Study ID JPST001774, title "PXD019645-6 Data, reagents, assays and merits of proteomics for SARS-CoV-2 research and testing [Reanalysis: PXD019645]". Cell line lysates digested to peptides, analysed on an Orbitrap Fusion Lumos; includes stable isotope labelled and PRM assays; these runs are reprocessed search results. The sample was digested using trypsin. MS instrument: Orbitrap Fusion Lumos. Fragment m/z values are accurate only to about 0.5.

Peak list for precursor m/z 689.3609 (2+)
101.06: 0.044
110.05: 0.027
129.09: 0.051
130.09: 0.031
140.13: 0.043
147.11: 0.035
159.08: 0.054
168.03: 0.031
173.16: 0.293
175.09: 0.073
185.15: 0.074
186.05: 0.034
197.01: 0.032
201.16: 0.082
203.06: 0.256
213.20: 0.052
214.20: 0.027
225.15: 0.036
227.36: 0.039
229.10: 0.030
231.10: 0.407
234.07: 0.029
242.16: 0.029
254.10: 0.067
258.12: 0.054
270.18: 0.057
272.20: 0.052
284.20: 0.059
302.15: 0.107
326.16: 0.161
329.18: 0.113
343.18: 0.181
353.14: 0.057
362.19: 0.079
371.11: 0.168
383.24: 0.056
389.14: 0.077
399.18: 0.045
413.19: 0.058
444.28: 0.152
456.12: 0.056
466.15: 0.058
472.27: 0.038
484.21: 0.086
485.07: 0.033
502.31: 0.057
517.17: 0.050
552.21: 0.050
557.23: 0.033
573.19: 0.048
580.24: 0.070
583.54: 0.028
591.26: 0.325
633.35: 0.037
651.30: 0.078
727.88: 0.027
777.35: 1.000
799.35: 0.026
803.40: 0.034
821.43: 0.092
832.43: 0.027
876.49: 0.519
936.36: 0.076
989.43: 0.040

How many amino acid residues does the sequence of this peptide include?
12 residues long.

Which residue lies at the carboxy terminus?
The residue is arginine (R).

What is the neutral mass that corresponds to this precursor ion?
1376.707 Da, obtained as 2 × (m/z − 1.00728).

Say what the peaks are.
159.08 Imm-W, 175.09 y1, 203.06 a2, 213.20 b2-18, 229.10 y2-17, 231.10 b2, 284.20 b3-18, 302.15 b3, 326.16 y3-17, 343.18 y3, 371.11 b4-18, 389.14 b4, 444.28 y4, 484.21 b5-18, 485.07 b5-18 M+1, 502.31 b5, 591.26 y5, 777.35 y6, 876.49 y7

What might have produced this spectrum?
{"TEASLVWFTPAR": "secure"}